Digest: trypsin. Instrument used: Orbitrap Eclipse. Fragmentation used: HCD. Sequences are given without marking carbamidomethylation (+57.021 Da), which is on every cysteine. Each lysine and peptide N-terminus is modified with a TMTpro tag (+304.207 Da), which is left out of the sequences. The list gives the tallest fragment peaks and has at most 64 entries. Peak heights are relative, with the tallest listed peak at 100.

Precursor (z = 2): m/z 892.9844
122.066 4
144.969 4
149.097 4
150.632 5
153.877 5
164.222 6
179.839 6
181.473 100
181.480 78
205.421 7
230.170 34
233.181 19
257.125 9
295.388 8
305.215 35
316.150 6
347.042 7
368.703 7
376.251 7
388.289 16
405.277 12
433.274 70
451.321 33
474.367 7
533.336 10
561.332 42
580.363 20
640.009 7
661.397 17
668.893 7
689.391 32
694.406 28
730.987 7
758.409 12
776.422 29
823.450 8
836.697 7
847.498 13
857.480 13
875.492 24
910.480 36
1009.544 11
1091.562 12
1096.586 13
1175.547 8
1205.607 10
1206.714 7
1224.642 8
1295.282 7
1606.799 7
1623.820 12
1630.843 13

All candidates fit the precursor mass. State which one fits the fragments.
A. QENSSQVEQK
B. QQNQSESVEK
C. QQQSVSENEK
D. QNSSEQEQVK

Chosen: C (QQQSVSENEK). Count the b and y ions that match: 2 for A, 6 for B, 15 for C and 2 for D.

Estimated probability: 99%
Peak labels: {"internal-QQ": 257.125, "cleaved tag": 305.215, "internal-VSE": 316.150, "a1": 405.277, "b1": 433.274, "y1": 451.321, "a2": 533.336, "b2": 561.332, "y2": 580.363, "a3": 661.397, "b3": 689.391, "y3": 694.406, "b4-H2O": 758.409, "b4": 776.422, "y4": 823.450, "a5": 847.498, "b5-H2O": 857.480, "b5": 875.492, "y5": 910.480, "y6": 1009.544, "b7": 1091.562, "y7": 1096.586, "b8": 1205.607, "y8": 1224.642}